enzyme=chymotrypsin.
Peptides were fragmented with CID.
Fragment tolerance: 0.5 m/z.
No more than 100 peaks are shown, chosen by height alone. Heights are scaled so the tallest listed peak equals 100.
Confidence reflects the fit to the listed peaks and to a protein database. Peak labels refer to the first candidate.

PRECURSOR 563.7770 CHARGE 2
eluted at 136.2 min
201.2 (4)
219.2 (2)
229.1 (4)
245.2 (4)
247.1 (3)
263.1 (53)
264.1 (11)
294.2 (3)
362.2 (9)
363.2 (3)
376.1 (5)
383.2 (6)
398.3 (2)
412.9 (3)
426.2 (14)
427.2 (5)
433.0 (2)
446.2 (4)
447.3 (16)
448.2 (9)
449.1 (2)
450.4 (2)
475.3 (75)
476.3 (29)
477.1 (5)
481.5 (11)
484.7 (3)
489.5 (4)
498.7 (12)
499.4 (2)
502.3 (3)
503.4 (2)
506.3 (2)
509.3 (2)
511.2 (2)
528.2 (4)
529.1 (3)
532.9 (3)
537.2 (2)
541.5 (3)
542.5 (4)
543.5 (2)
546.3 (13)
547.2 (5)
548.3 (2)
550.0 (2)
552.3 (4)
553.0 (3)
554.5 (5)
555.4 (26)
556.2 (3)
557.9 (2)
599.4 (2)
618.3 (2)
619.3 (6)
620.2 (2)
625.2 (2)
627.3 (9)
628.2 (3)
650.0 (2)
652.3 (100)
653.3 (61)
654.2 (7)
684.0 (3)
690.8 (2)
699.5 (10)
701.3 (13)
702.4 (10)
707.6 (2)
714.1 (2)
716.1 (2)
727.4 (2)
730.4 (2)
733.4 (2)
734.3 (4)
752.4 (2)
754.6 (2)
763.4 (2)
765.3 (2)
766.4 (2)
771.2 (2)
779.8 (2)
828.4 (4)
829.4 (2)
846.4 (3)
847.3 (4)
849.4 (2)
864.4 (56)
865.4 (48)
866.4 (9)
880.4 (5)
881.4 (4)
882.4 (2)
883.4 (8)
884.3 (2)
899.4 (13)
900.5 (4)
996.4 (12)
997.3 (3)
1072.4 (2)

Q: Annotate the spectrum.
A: 263.1 y2 +PF | 426.2 y3 +Y | 652.3 y5 +PE | 880.4 y7 +DL | 247.1 b2 +FV | 362.2 b3 +D | 475.3 b4 +L | 701.3 b6 +PE | 864.4 b7 +Y | 245.2 y2-H2O | 229.1 b2-H2O | 846.4 b7-H2O | 219.2 a2 | 447.3 a4 | 363.2 b3 isotope | 427.2 y3 isotope | 476.3 b4 isotope

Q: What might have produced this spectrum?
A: FVDLPEYPF
Assignment confidence: 99%
Other contenders: n/a

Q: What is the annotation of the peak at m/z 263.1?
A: Peak m/z 263.1 -> y2: the last 2 residues (PF), charge 1+.

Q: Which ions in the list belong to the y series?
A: y2, y3, y5 and y7.